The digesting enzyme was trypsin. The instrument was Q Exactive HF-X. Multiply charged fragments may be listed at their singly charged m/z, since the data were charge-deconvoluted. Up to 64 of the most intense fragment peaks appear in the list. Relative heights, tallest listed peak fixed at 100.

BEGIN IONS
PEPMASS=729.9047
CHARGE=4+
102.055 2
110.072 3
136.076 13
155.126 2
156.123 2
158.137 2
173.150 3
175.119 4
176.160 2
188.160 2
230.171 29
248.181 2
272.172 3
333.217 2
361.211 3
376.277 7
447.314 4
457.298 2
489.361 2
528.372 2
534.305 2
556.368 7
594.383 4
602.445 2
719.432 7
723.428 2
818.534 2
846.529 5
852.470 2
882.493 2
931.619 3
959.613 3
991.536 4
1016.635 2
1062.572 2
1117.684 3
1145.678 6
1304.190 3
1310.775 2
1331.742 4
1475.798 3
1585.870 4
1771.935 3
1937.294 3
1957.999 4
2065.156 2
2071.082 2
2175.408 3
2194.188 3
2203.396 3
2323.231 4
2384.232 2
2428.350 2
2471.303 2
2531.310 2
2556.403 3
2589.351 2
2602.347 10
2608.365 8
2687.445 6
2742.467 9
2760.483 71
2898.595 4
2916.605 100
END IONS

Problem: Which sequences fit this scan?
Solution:
1) (+229.16)-MQK(+229.16)LGEGEGSMTK(+229.16)EEFAK(+229.16) (high)

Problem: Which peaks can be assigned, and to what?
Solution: 102.055 imm(E) | 230.171 cleaved tag | 333.217 a1 | 361.211 b1 | 376.277 y1 | 447.314 y2 | 594.383 y3 | 723.428 y4 | 818.534 a3 | 846.529 b3 | 852.470 y5 | 931.619 a4 | 959.613 b4 | 1016.635 b5 | 1117.684 a6 | 1145.678 b6 | 1310.775 y7 | 1331.742 b8 | 1475.798 b10 | 1585.870 y10 | 1771.935 y12 | 1957.999 y14 | 2065.156 b13 | 2071.082 y15 | 2194.188 b14 | 2323.231 b15 | 2428.350 y16 | 2556.403 y17 | 2916.605 p

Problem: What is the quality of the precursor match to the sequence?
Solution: Taking 729.9050 as the calculated m/z, the error equals -0.4 ppm.

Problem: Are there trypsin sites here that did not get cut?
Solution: 2; cleavage was missed after K3 and K13.